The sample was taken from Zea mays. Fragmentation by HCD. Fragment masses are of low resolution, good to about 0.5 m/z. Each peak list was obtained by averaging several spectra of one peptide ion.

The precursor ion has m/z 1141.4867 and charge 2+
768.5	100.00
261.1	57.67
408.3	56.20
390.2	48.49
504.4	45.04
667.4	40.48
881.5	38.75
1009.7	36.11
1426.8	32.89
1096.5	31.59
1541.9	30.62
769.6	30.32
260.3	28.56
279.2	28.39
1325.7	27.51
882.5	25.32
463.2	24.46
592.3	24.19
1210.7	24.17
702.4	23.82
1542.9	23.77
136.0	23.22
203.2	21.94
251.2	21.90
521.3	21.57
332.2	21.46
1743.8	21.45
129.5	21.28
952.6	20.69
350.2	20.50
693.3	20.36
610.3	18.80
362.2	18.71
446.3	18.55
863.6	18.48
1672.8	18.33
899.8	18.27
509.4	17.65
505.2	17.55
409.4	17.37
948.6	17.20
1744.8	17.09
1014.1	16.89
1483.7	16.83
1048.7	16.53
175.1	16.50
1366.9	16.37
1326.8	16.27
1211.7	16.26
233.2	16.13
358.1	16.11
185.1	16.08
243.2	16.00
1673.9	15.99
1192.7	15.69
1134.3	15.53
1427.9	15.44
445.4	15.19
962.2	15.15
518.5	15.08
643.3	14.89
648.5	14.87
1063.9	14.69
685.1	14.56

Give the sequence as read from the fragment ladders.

The neutral mass is 2280.959 Da for the 2+ precursor at m/z 1141.4867.

y ladder from the C-terminus, baseline water + proton = 19.018:
y2 260.3: +241.3 = a gap (could be K/Q + L/I, in either order)
y4 504.4: +244.1 = a gap (could be D + E, or F + P, or L/I + M, or M(+15.99) + P, in either order)
y5 667.4: +163.0 = Y
y6 768.5: +101.1 = T
y7 881.5: +113.0 = L/I
y8 952.6: +71.1 = A
y9 1009.7: +57.1 = G
y10 1096.5: +86.8 = S
y11 1210.7: +114.2 = N
y12 1325.7: +115.0 = D
y13 1426.8: +101.1 = T
y14 1541.9: +115.1 = D
y15 1672.8: +130.9 = M
y16 1743.8: +71.0 = A
MH+ - last y ion: 538.2 = an unresolved gap

Here is the b series, read from the N-terminus and starting from a proton (1.007):
b2 261.1: +260.1 = a gap (could be E + M, or F + L/I, or L/I + M(+15.99), or P + Y, in either order)
b3 408.3: +147.2 = F
b5 610.3: +202.0 = a gap (could be A + M, or C + V, or D + S, or T + T, in either order)

The complement of y 1743.8 lies 130.9 from b 408.3: M

These steps get as far as [gap 260.1]FMAMDTDNSGALTY[gap 244.1][gap 241.3], leaving the gaps open. Read L as L or I.

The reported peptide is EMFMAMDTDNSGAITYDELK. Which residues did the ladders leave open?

EM weighs 260.083, for the gap of 260.1.
DE weighs 244.070, for the gap of 244.1.
LK weighs 241.179, for the gap of 241.3.
Whole peptide: calculated 2280.959 Da, measured 2280.959.

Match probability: 0.99
Annotated peaks: 260.3 [y2+], 504.4 [y4+], 667.4 [y5+], 768.5 [y6+], 881.5 [y7+], 952.6 [y8+], 1009.7 [y9+], 1096.5 [y10+], 1210.7 [y11+], 1325.7 [y12+], 1426.8 [y13+], 1541.9 [y14+], 1672.8 [y15+], 1743.8 [y16+], 261.1 [b2+], 408.3 [b3+], 610.3 [b5+], 1192.7 [y11-H2O+], 243.2 [b2-H2O+], 390.2 [b3-H2O+], 521.3 [b4-H2O+], 592.3 [b5-H2O+], 233.2 [a2+], 863.6 [y7-H2O+ or y16-H2O++], 409.4 [b3+ 13C], 505.2 [y4+ 13C], 769.6 [y6+ 13C], 882.5 [y7+ 13C], 1211.7 [y11+ 13C], 1326.8 [y12+ 13C], 1427.9 [y13+ 13C], 1542.9 [y14+ 13C], 1673.9 [y15+ 13C], 1744.8 [y16+ 13C]